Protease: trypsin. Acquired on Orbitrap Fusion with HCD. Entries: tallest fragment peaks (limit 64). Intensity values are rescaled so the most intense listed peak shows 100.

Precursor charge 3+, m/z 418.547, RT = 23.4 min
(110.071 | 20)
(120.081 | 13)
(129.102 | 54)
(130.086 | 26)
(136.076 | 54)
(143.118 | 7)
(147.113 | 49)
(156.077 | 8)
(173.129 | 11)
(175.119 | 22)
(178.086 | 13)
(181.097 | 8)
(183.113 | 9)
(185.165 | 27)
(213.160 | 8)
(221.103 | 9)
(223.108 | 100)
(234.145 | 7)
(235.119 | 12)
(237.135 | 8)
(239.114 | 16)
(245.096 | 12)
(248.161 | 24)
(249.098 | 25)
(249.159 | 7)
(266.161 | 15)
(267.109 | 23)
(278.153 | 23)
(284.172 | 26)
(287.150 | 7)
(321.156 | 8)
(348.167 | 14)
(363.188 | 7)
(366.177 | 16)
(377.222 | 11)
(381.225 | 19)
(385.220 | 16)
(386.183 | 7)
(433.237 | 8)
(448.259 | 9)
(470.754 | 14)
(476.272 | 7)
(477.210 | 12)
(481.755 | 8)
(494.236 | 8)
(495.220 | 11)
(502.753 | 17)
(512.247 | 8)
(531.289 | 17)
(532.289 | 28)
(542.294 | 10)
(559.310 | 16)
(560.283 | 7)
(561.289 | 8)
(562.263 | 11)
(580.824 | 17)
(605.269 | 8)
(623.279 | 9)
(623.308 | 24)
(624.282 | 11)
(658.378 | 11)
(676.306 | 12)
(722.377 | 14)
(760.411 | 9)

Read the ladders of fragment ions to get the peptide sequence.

Given a precursor m/z of 418.547 and a charge of 3+, the neutral mass equals 1252.619 Da.

The y series is read from the C-terminus and starts from water plus a proton (19.018):
y1 147.113: +128.095 = K
y2 284.172: +137.059 = H
y3 385.220: +101.048 = T
y4 532.289: +147.069 = F
From the end of the y ladder to the whole peptide (MH+): 721.34 = residues not identified by this step

b series, N-terminal residue first, counted from a proton (1.007):
b2 267.109: +266.102 = a gap, perhaps E + H
b3 366.177: +99.068 = V
b4 495.220: +129.043 = E
b5 623.279: +128.059 = Q

Across the two ladders, b 623.279 to the complement of y 532.289: 99.07 = V

Result: [266.102 Da]VEQVFTHK, incomplete where a mass is shown.

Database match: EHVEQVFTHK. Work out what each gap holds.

Gap 266.102 -> EH (266.102)
Its calculated mass is 1252.620 Da, and the precursor gives 1252.619.

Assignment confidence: confident, 99%
Peak labels: 110.071 (imm. H); 120.081 (imm. F); 129.102 (y1-H2O); 130.086 (y1-NH3); 147.113 (y1); 239.114 (a2); 249.098 (b2-H2O); 266.161 (y2-H2O); 267.109 (b2); 284.172 (y2); 348.167 (b3-H2O); 366.177 (b3); 385.220 (y3); 386.183 (int. FTH); 477.210 (b4-H2O); 494.236 (int. HVEQ); 495.220 (b4); 532.289 (y4); 605.269 (b5-H2O); 623.279 (b5)
Likely interfering peptide: FREENEAVMK/3 at m/z 418.20, with 278.153 (y2); 377.222 (y3); 448.259 (y4); 562.263 (b4); 676.306 (b5)